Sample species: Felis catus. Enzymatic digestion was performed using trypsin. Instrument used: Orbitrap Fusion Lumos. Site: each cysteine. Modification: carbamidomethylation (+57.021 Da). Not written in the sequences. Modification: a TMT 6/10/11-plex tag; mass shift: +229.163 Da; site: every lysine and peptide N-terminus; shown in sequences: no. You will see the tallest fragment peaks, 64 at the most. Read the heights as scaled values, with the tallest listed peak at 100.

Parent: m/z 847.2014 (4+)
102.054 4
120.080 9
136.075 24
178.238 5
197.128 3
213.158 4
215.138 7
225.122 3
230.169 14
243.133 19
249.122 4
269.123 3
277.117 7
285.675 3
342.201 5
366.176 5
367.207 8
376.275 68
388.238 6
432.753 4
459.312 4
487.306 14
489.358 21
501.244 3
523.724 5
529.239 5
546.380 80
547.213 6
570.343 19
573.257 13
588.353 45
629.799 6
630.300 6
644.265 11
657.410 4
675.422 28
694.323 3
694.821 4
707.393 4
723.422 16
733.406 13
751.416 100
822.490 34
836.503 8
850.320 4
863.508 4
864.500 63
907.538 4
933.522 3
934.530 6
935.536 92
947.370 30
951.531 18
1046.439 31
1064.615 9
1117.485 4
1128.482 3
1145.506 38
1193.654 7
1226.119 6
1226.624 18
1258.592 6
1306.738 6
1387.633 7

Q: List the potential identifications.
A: GTVTYIAPPGNYDTSDVVLELEFEGIK, near certain

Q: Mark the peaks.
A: 102.054: immonium E, 120.080: immonium F, 136.075: immonium Y, 213.158: VL internal, 215.138: LE-CO internal, 225.122: LE-H2O internal, 230.169: whole tag, 243.133: LE internal, 249.122: EF-CO internal, 269.123: PGN internal, 277.117: EF internal, 342.201: VLE internal, 366.176: PPGN internal, 376.275: y1, 388.238: b2, 459.312: a3, 487.306: b3, 489.358: y2, 529.239: PPGNY internal, 546.380: y3, 547.213: PGNYD internal, 570.343: b4-H2O, 588.353: b4, 644.265: PPGNYD internal, 657.410: y4-H2O, 675.422: y4, 723.422: a5, 733.406: b5-H2O, 751.416: b5, 822.490: y5, 836.503: a6, 864.500: b6, 907.538: a7, 933.522: y6-H2O, 935.536: b7, 951.531: y6, 1064.615: y7, 1193.654: y8, 1226.119: y20 2+, 1306.738: y9

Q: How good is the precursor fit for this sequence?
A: Calculation gives m/z 847.2009, hence an error of +0.5 ppm.

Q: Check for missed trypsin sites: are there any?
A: The peptide contains none.

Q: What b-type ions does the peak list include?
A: b2, b3, b4, b5, b6 and b7.